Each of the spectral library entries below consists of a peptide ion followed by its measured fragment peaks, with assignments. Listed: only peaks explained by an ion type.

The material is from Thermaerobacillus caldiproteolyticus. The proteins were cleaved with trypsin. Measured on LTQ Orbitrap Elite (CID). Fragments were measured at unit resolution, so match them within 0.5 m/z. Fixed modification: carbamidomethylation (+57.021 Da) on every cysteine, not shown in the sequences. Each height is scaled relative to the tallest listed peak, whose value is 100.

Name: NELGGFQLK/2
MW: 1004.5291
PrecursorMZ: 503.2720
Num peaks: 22
216.1 9 a2
226.1 16 b2-H2O
244.1 33 b2
339.2 3 b3-H2O
340.2 3 b3-NH3
357.2 43 b3
358.1 6 b3 M+1
381.8 3 y7++
388.4 3 y3
414.2 7 b4
415.1 2 b4 M+1
535.4 3 y4
592.4 17 y5
593.6 3 y5 M+1
618.3 2 b6
649.5 100 y6
650.4 31 y6 M+1
762.5 87 y7
763.5 32 y7 M+1
842.5 4 b8-NH3
859.5 4 b8
860.5 2 b8 M+1
Conf.: confident